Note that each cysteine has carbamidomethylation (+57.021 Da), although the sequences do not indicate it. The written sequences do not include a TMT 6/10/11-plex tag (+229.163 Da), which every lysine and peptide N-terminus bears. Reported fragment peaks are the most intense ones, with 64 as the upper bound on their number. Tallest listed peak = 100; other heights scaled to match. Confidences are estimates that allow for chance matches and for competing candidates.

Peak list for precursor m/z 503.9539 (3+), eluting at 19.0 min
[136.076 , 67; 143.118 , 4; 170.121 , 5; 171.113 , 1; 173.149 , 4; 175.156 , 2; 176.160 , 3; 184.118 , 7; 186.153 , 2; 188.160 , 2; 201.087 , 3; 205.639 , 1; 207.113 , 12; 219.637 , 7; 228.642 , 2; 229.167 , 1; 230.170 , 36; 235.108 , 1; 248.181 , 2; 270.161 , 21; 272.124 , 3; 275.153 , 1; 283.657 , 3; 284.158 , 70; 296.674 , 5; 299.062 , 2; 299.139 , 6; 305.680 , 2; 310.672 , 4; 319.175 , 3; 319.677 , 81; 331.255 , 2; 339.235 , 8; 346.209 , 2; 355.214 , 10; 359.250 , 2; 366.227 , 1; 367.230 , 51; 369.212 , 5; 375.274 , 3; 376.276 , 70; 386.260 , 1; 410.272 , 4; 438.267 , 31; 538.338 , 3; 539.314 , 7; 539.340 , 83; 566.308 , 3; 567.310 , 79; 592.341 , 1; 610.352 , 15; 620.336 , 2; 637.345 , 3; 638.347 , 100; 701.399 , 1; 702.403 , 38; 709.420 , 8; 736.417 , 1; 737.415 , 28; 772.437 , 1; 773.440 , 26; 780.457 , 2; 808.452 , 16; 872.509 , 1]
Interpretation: HAEAVAYYK 99%
Mods: only the fixed ones
Formula: C65[13C]8H110N14[15N]2O18
Share of listed intensity explained: 90%
Cleavages seen: 8 of 8
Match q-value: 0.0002
Organism: Rattus norvegicus
Measured neutral mass: 1508.840 Da
Residues the ladder does not order: none
Peak identities: imm(Y) 136.076; int(AV-CO) 143.118; int(AV) 171.113; b1++ 184.118; int(AE) 201.087; int(AY-CO) 207.113; b2++ 219.637; whole tag 230.170; int(AY) 235.108; int(AEA) 272.124; b3-H2O++ 275.153; b3++ 284.158; b4-H2O++ 310.672; b4++ 319.677; a1 339.235; y1-NH3 359.250; b1 367.230; b5++ 369.212; y1 376.276; a2 410.272; b2 438.267; a3 539.314; y2 539.340; b3 567.310; a4 610.352; b4-H2O 620.336; b4 638.347; y3 702.403; a5 709.420; b5 737.415; y4 773.440; a6 780.457; b6 808.452; y5 872.509

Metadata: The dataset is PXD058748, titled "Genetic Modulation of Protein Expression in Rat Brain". The sample was taken from Rattus norvegicus. Conditions of this sample: material: whole brain. The proteins were cleaved with trypsin. Fragmentation: HCD; instrument: Orbitrap Fusion.